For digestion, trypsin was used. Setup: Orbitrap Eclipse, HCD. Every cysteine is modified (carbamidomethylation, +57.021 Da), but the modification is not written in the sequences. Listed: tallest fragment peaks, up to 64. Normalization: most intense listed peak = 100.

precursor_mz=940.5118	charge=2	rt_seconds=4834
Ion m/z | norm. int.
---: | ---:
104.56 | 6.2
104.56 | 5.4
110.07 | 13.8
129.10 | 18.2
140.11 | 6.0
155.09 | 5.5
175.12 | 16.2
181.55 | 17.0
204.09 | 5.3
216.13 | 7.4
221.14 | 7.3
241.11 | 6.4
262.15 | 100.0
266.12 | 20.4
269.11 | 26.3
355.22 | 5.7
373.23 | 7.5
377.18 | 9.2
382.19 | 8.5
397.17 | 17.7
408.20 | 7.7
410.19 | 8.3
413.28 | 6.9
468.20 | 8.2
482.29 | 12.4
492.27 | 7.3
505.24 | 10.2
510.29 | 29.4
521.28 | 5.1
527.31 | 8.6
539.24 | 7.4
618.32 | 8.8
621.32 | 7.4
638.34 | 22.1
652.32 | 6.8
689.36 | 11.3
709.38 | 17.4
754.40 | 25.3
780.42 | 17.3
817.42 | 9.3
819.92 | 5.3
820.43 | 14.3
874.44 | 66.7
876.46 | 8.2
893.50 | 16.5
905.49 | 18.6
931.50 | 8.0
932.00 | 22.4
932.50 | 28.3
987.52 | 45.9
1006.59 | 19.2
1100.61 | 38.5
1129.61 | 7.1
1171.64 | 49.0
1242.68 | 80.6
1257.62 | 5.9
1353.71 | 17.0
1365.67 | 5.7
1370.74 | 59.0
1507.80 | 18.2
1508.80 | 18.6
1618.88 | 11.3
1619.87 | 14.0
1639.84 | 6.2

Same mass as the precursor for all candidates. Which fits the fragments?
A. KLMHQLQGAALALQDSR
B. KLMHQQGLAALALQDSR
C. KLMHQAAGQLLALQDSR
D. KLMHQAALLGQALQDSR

(D)
For the b and y ions, the match counts are 17 for A, 16 for B, 20 for C and 25 for D.

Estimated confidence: near certain, 99%
Interpreted peaks: {"175.12": "y1", "262.15": "y2", "377.18": "y3", "505.24": "y4", "618.32": "y5", "689.36": "y6", "817.42": "y7", "874.44": "y8", "987.52": "y9", "1100.61": "y10", "1171.64": "y11", "1242.68": "y12", "1370.74": "y13", "1507.80": "y14", "754.40": "y14++", "819.92": "y15++", "876.46": "y16++", "373.23": "b3", "510.29": "b4", "638.34": "b5", "709.38": "b6", "780.42": "b7", "893.50": "b8", "1006.59": "b9", "1618.88": "b15", "1353.71": "y13-NH3", "355.22": "b3-H2O", "492.27": "b4-H2O", "621.32": "b5-NH3", "482.29": "a4", "931.50": "p-H2O++", "932.00": "p-NH3++", "241.11": "internal-MH-CO", "266.12": "internal-HQ", "269.11": "internal-MH", "382.19": "internal-LMH", "397.17": "internal-MHQ", "408.20": "internal-HQAA", "468.20": "internal-MHQA", "110.07": "imm. H", "932.50": "p-NH3++ isotope", "1508.80": "y14 isotope", "1619.87": "b15 isotope"}